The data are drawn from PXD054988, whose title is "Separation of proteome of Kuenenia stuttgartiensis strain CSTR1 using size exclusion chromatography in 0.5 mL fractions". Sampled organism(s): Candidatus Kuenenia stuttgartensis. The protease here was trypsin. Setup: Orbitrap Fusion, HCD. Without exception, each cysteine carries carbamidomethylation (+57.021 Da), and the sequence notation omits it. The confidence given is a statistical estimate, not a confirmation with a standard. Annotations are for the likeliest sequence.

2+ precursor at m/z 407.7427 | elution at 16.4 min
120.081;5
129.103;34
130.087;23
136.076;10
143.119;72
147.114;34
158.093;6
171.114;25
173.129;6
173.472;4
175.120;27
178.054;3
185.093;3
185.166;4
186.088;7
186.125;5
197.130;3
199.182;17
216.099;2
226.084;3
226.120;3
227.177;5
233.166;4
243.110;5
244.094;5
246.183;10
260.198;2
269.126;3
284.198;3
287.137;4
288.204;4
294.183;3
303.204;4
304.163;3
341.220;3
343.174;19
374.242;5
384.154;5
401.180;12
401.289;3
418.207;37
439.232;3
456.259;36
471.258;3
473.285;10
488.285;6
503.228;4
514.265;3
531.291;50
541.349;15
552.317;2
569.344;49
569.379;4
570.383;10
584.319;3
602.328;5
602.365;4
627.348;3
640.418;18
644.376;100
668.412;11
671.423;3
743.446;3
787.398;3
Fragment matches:
ion	m/z
a2	143.119
y1-NH3	158.093
b2	171.114
y1	175.120
int. LI-CO	199.182
int. NE-CO	216.099
int. NE-H2O	226.084
int. LI	227.177
int. NE	244.094
b3	284.198
y2-NH3	287.137
y2	304.163
int. LIN	341.220
y3-NH3	401.180
y3	418.207
y4-NH3	514.265
y4	531.291
y5-NH3	627.348
y5	644.376
y6	743.446
Interpretation: AVLINER
Estimated confidence: 99%
PTMs: none
Molecular formula: C35H63N11O11
Calculated monoisotopic mass: 813.4709 Da
Mass error: -0.0 ppm
Share of listed intensity explained: 49%
Cleavages seen: 6 of 6
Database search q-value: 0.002
Observed mass: 813.471 Da